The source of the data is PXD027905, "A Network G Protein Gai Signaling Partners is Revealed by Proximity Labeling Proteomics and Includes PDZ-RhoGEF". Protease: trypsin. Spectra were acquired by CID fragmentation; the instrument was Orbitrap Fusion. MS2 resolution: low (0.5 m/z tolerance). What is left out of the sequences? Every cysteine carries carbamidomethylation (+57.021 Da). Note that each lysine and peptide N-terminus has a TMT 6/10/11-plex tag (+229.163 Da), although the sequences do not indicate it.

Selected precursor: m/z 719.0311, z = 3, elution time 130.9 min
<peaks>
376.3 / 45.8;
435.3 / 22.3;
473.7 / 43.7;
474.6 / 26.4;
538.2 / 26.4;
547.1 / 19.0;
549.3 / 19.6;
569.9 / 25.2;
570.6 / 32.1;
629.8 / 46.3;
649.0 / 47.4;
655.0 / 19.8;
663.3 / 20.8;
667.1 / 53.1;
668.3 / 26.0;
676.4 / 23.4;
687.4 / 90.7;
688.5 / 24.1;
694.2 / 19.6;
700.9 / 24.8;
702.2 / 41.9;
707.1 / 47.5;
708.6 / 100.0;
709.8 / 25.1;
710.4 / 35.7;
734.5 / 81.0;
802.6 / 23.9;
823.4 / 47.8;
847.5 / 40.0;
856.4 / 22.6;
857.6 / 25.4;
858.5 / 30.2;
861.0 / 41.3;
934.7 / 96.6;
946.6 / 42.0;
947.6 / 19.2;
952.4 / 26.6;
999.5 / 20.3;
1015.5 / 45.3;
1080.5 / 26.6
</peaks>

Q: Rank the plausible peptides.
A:
* IINYNVEQECNNFLR - 99%

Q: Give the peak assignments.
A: 435.3 y3, 538.2 b7(2+), 549.3 y4, 570.6 b3, 655.0 y10(2+), 663.3 y5, 667.1 b9(2+), 823.4 y6, 847.5 b5, 861.0 b12(2+), 934.7 b13(2+), 946.6 b6, 947.6 b6 13C, 952.4 y7, 1080.5 y8